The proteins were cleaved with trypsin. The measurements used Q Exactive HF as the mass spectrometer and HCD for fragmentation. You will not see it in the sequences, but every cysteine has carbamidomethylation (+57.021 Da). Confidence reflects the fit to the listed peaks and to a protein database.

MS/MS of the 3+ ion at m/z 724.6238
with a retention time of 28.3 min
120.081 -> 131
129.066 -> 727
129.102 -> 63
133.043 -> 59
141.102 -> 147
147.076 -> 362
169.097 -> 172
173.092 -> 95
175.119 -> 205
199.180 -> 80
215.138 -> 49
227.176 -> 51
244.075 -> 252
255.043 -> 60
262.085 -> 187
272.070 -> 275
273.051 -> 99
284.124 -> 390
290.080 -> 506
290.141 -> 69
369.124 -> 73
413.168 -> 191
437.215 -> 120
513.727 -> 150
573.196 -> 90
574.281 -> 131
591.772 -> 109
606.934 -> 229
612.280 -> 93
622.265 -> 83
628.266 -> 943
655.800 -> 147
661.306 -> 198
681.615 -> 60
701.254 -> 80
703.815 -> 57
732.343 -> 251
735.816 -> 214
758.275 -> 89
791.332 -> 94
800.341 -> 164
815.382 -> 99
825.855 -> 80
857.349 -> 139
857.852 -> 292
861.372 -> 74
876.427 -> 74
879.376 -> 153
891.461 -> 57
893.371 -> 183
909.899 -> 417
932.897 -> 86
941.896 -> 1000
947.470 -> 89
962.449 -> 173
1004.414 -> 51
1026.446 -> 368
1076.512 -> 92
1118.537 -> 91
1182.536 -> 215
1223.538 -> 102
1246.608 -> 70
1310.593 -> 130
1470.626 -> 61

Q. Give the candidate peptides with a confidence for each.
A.
1. ECPADECGAGVFM[Oxidation]ASHFDR | very strong

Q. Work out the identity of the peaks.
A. [(120.081, "immonium F"), (129.066, "int GA"), (133.043, "immonium C(cam)"), (141.102, "int PA-CO"), (169.097, "int PA"), (175.119, "y1"), (262.085, "a2"), (272.070, "b2-H2O"), (284.124, "int PAD"), (290.080, "b2"), (369.124, "b3-H2O"), (413.168, "int PADE"), (437.215, "y3"), (513.727, "y8++"), (573.196, "b5"), (591.772, "y10++"), (628.266, "y17+++"), (655.800, "y12++"), (661.306, "y5"), (703.815, "y13-CH4SO++"), (732.343, "y6"), (735.816, "y13++"), (791.332, "y14-H2O++"), (800.341, "y14++"), (815.382, "y7-CH4SO"), (825.855, "y15-CH4SO++"), (857.852, "y15++"), (861.372, "y7-H2O"), (879.376, "y7"), (893.371, "y16++"), (909.899, "y17-CH4SO++"), (932.897, "y17-H2O++"), (941.896, "y17++"), (962.449, "y8-CH4SO"), (1026.446, "y8"), (1118.537, "y10-CH4SO"), (1182.536, "y10"), (1310.593, "y12"), (1470.626, "y13")]